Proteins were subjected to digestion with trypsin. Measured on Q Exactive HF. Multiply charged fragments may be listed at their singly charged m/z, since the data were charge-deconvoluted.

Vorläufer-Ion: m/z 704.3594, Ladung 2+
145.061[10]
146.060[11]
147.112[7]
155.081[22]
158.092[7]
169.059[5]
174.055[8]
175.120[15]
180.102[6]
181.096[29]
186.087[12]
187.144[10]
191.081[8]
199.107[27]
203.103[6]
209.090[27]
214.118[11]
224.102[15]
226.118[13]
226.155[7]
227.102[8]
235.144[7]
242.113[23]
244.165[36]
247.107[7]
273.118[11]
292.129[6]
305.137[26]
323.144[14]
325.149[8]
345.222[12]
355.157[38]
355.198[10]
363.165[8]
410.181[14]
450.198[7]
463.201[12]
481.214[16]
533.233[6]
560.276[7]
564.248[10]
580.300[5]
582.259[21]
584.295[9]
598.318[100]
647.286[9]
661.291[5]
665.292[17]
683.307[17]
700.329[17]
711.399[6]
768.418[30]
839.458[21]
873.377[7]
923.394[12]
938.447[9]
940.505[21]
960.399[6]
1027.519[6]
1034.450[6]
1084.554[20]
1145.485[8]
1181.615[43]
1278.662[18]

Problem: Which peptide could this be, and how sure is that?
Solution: EPPGSTAGLPQEPK (0.99)

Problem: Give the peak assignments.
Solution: 145.061 is int GS | 147.112 is y1 | 155.081 is int PG | 199.107 is a2 | 209.090 is b2-H2O | 224.102 is int PGS-H2O | 226.118 is int PQ | 226.155 is y2-H2O | 227.102 is b2 | 242.113 is int PGS | 244.165 is y2 | 355.157 is int PQE | 355.198 is y3-H2O | 363.165 is b4-H2O | 450.198 is b5-H2O | 580.300 is y5-H2O | 598.318 is y5 | 711.399 is y6 | 768.418 is y7 | 839.458 is y8 | 940.505 is y9 | 1084.554 is y11 | 1181.615 is y12 | 1278.662 is y13